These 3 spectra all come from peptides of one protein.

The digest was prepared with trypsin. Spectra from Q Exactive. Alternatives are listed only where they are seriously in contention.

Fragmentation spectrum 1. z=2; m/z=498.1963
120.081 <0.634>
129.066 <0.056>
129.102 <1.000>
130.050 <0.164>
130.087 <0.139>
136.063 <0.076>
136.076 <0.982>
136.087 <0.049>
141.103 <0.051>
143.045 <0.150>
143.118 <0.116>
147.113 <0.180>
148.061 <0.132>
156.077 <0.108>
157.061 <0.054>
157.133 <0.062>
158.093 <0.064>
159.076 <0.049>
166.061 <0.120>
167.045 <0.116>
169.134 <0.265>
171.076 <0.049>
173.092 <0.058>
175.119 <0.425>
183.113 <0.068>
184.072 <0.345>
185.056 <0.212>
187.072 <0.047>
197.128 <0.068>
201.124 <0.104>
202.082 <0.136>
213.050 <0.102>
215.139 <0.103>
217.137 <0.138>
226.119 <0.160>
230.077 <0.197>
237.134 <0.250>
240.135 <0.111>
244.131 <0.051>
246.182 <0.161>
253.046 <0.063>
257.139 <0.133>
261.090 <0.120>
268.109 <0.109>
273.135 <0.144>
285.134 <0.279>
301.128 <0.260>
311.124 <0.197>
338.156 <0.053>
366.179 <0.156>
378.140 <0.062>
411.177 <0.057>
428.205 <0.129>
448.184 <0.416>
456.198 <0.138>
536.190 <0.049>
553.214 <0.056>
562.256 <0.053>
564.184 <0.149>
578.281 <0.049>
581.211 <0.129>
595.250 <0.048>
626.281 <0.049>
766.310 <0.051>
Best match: NDGNFHYE (98%)
Assigned peaks: 148.061 -> y1; 311.124 -> y2; 448.184 -> y3; 595.250 -> y4; 766.310 -> y6; 230.077 -> b2; 130.050 -> y1-H2O; 213.050 -> b2-NH3; 202.082 -> a2; 456.198 -> int. GNFH; 120.081 -> Imm-F; 136.076 -> Imm-Y

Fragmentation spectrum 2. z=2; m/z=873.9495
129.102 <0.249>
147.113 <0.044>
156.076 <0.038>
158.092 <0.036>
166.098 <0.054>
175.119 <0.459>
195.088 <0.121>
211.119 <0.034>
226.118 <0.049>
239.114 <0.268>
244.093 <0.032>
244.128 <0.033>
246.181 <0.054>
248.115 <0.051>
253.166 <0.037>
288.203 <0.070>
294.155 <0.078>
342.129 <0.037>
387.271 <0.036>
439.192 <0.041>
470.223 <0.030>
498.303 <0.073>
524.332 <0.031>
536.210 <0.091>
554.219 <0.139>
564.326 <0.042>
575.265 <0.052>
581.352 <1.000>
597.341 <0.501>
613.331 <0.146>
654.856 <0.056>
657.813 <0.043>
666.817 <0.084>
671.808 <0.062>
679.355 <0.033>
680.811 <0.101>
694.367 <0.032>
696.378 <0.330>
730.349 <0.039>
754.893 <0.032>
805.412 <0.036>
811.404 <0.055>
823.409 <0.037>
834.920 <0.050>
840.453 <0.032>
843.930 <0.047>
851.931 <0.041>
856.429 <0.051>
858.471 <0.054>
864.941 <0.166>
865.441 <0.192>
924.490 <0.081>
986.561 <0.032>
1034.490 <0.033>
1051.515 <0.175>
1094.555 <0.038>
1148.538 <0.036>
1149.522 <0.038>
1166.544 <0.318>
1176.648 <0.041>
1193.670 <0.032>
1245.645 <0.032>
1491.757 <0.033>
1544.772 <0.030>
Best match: HTAEDIRIDDGHVLR (99%)
Assigned peaks: 175.119 -> y1; 288.203 -> y2; 387.271 -> y3; 524.332 -> y4; 581.352 -> y5; 696.378 -> y6; 811.404 -> y7; 924.490 -> y8; 1193.670 -> y10; 597.341 -> y10^2+; 654.856 -> y11^2+; 754.893 -> y13^2+; 805.412 -> y14^2+; 239.114 -> b2; 439.192 -> b4; 554.219 -> b5; 823.409 -> b7; 1051.515 -> b9; 1166.544 -> b10; 680.811 -> b12^2+; 730.349 -> b13^2+; 158.092 -> y1-NH3; 564.326 -> y5-NH3; 679.355 -> y6-NH3; 1176.648 -> y10-NH3; 1491.757 -> y13-NH3; 536.210 -> b5-H2O; 1034.490 -> b9-NH3; 1148.538 -> b10-H2O; 1149.522 -> b10-NH3; 575.265 -> b10-NH3^2+; 671.808 -> b12-H2O^2+; 211.119 -> a2; 864.941 -> p-H2O^2+; 865.441 -> p-NH3^2+; 195.088 -> int. GH; 294.155 -> int. GHV; 498.303 -> int. DIRI

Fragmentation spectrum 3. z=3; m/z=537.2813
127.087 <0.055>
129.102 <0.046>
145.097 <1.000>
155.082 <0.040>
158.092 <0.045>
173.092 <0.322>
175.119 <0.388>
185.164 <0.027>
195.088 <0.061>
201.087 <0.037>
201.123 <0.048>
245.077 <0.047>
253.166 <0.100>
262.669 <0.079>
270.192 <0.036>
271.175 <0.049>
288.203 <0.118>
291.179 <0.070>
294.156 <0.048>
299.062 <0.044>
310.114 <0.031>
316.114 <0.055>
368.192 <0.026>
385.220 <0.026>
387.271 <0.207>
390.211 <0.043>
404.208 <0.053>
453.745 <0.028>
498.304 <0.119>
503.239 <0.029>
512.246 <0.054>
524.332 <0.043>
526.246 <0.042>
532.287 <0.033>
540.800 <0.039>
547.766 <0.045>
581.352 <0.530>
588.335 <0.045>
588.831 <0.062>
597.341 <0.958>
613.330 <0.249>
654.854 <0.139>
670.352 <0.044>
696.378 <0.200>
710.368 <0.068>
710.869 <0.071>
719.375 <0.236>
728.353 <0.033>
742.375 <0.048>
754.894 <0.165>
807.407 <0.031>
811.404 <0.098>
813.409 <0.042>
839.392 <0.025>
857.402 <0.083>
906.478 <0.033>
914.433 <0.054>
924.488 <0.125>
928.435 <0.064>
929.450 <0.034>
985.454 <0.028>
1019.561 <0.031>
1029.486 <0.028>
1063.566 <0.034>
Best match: TAEDIRIDDGHVLR (99%)
Assigned peaks: 175.119 -> y1; 288.203 -> y2; 387.271 -> y3; 524.332 -> y4; 262.669 -> y4^2+; 581.352 -> y5; 291.179 -> y5^2+; 696.378 -> y6; 811.404 -> y7; 924.488 -> y8; 540.800 -> y9^2+; 597.341 -> y10^2+; 654.854 -> y11^2+; 719.375 -> y12^2+; 754.894 -> y13^2+; 173.092 -> b2; 1029.486 -> b9; 158.092 -> y1-NH3; 270.192 -> y2-H2O; 271.175 -> y2-NH3; 906.478 -> y8-H2O; 453.745 -> y8-H2O^2+; 1063.566 -> y9-NH3; 532.287 -> y9-NH3^2+; 588.335 -> y10-H2O^2+; 588.831 -> y10-NH3^2+; 710.368 -> y12-H2O^2+; 710.869 -> y12-NH3^2+; 155.082 -> b2-H2O; 145.097 -> a2; 195.088 -> int. GH; 201.087 -> int. AE; 245.077 -> int. ED; 294.156 -> int. GHV; 310.114 -> int. DGH; 316.114 -> int. AED; 385.220 -> int. DIR; 498.304 -> int. DIRI

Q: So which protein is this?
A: Cyanovirin-N domain-containing protein (AA0117_g3940, A0A4Q4NM24, Alternaria alternata).

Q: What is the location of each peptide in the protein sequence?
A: HTAEDIRIDDGHVLR (5-19), TAEDIRIDDGHVLR (6-19), NDGNFHYE (99-106).

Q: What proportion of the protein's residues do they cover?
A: 23 of its 106 residues (22%).